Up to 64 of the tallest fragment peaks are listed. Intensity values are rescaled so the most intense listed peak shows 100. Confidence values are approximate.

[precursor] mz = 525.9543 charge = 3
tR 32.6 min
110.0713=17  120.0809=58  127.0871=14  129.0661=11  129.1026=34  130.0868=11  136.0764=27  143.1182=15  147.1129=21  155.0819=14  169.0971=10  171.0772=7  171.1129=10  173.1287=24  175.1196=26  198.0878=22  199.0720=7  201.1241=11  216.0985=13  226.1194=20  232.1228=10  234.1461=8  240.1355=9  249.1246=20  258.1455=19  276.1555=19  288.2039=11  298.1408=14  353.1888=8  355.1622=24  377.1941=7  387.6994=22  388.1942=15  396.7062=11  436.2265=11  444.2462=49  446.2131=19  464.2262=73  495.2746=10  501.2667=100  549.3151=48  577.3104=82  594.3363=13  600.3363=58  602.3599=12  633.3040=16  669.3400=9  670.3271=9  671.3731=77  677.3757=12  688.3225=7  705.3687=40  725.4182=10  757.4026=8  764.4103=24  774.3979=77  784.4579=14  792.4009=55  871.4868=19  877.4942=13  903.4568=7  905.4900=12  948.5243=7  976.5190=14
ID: RGYSIQSLAVGPAEK 99%
Formula: C69H114N20O22; Theoretical neutral mass: 1574.8417 Da; Precursor error: -0.4 ppm; Explained intensity: 80%; Cleavages seen: 11 of 14; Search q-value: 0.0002; Observed mass: 1574.841 Da; Order not fixed by the main ion series: R1-Y3, P12-A13
Labelled peaks:
mz,ion
147.1129,y(1)
276.1555,y(2)
444.2462,y(4)
501.2667,y(5)
600.3363,y(6)
671.3731,y(7)
784.4579,y(8)
871.4868,y(9)
377.1941,b(3)
464.2262,b(4)
577.3104,b(5)
705.3687,b(6)
353.1888,b(6)^2
792.4009,b(7)
396.7062,b(7)^2
905.4900,b(8)
976.5190,b(9)
129.1026,y(1)-H2O
130.0868,y(1)-NH3
258.1455,y(2)-H2O
446.2131,b(4)-H2O
774.3979,b(7)-H2O
387.6994,b(7)-H2O^2
388.1942,b(7)-NH3^2
549.3151,a(5)
677.3757,a(6)
764.4103,a(7)
877.4942,a(8)
948.5243,a(9)
127.0871,int. GP-CO
143.1182,int. AV-CO
155.0819,int. GP
169.0971,int. PA
171.1129,int. AV
173.1287,int. SI-CO
198.0878,int. QS-H2O
201.1241,int. SI
216.0985,int. QS
226.1194,int. GPA
298.1408,int. PAE
355.1622,int. GPAE
136.0764,Imm-Y

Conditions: The sample analysed here came from Triticum aestivum. Conditions of this sample: material: protoplasts; genotype: transient expression of TaSGT1-GFP; treatment: bait TaSGT1-GFP; time: 16 h after transfection; extract: immunoprecipitation eluate. Peptides were generated by digestion with trypsin. Note that fragmentation was by HCD.